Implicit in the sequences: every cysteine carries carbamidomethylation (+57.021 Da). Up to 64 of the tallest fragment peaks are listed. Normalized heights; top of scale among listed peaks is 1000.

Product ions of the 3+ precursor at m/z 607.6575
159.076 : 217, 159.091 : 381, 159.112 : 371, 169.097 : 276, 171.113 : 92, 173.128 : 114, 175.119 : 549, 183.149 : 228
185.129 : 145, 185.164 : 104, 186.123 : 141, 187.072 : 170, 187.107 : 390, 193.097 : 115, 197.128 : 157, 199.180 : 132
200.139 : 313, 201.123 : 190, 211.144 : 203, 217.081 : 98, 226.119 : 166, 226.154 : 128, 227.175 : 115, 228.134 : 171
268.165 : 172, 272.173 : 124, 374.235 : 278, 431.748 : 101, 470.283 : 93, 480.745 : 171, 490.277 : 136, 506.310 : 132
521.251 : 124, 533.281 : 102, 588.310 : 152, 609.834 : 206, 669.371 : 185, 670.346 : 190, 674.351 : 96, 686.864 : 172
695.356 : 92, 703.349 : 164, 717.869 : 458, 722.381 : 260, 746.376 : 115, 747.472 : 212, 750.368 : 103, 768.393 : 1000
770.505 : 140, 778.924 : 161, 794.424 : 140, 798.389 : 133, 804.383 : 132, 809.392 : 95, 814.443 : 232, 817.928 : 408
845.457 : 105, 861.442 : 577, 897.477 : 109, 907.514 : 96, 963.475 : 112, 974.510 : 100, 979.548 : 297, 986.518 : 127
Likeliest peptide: VSVTSENLEDFLGVRR, 99%
Mods: none
Chemical formula: C78H129N23O27
Monoisotopic mass: 1819.9428 Da
Intensity explained: 48%
Bond coverage: 9 of 15
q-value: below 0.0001
Source protein: Lon protease (lon, Q5LQ83)
Protein positions: 565-580
Taxon: Ruegeria pomeroyi
Residues whose order the peaks leave open: N7-E9, F11-R15
Marked peaks: a2 at 159.112; b2-H2O at 169.097; int. LG at 171.113; int. VT-CO at 173.128; y1 at 175.119; b2 at 187.107; int. NL-CO at 200.139; int. VT at 201.123; int. SE at 217.081; int. NL at 228.134; b3-H2O at 268.165; y6++ at 374.235; y7++ at 431.748; y4-NH3 at 470.283; y10++ at 609.834; y11++ at 674.351; y12++ at 717.869; y13++ at 768.393; y14++ at 817.928; y7-NH3 at 845.457; y15++ at 861.442; y8-NH3 at 974.510

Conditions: Species listed for the study: Alteromonas macleodii and Ruegeria pomeroyi DSS-3. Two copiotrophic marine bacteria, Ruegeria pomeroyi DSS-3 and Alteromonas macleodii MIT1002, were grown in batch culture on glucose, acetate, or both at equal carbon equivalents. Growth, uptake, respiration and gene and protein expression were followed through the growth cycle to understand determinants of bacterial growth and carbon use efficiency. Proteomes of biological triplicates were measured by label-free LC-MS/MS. Recorded for this sample: strain: DSS-3; material: cells; medium: glucose + acetate. The digestion used trypsin. The instrument was Orbitrap Fusion.